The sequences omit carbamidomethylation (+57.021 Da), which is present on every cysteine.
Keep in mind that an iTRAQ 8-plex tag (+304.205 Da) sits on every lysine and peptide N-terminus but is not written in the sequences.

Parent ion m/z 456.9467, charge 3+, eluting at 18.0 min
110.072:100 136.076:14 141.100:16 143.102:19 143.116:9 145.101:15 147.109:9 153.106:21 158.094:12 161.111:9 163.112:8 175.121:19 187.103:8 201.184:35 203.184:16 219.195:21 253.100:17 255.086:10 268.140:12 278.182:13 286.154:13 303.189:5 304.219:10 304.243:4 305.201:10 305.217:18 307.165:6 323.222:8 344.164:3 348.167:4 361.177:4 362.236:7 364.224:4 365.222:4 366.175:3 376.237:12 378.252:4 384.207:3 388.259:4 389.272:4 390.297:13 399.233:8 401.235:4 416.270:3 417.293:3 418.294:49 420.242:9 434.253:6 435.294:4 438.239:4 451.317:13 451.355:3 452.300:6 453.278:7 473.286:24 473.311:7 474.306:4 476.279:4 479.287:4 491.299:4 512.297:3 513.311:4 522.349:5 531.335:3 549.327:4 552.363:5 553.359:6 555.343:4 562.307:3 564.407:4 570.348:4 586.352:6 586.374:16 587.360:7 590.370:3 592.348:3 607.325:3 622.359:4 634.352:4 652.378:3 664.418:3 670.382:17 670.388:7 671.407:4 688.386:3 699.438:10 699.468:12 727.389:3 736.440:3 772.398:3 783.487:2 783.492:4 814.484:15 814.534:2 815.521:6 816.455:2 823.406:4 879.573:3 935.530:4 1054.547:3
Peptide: IHDLIGIQR (prob. 0.99)
Modifications: only the fixed ones
Formula: C54[13C]7H105N18[15N]O16
Precursor error: -0.7 ppm
Backbone bonds with an ion: 7 of 8
Protein: Glutamate dehydrogenase (Ahy_B01g053515, A0A445ARZ8)
Position in protein: 128-136
Neutral mass: 1367.818 Da
Order not shown by the fragments: I7-Q8
Annotated peaks:
* 110.072 = Imm-H
* 158.094 = y1-NH3
* 175.121 = y1
* 278.182 = b2²⁺
* 286.154 = y2-NH3
* 305.217 = cleaved tag
* 390.297 = a1
* 399.233 = y3-NH3
* 416.270 = y3
* 418.294 = b1
* 473.286 = y4
* 476.279 = y8²⁺
* 586.374 = y5
* 652.378 = b3-H2O
* 670.382 = b3
* 699.438 = y6
* 783.487 = b4
* 814.484 = y7

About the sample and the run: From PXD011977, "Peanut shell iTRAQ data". The origin of the sample is Arachis hypogaea. Conditions of this sample: run type: fraction series; material: shell; extract: high-pH reversed-phase peptide fraction; itraq channels: mixed treatment conditions. Proteins were proteolysed with trypsin. What were the spectra measured on? TripleTOF 5600.